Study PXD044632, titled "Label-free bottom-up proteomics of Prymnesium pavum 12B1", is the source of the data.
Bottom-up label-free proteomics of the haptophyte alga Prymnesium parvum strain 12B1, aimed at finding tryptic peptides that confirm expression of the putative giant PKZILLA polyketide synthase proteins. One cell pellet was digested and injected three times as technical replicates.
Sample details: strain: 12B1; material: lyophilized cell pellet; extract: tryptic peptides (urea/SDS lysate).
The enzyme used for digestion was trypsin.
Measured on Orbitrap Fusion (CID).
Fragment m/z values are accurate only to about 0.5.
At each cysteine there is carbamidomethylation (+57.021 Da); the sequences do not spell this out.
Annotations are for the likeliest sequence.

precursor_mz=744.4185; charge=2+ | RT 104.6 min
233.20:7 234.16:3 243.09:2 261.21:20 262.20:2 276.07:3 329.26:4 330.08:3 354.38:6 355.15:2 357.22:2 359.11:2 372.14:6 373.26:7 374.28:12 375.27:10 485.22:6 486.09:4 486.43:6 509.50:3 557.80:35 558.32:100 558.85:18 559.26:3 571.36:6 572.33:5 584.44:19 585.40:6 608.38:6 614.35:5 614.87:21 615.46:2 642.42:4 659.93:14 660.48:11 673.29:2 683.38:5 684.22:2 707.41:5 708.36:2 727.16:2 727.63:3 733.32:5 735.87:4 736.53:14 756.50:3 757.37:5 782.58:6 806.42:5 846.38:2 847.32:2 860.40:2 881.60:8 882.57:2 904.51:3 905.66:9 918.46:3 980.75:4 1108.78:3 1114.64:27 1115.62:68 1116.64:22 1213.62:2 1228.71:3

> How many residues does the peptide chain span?
Length: 13 residues.

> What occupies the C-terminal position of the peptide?
Residue: arginine (R).

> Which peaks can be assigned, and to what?
a2	233.20
b2-H2O	243.09
b2	261.21
y2	276.07
b3	374.28
y3	375.27
y9²⁺	509.50
y10²⁺	557.80
y5	571.36
b5	585.40
y11²⁺	614.35
y6	642.42
y7	756.50
y10	1114.64

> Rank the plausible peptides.
FLIPNFNAPVVTR, high, 99%

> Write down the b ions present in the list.
b2, b3 and b5.

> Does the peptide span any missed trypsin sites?
None.

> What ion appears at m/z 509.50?
The ion at m/z 509.50 is y9²⁺, corresponding to the last 9 residues (NFNAPVVTR), charge 2+.

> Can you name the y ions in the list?
y2, y3, y5, y6, y7, y9, y10 and y11.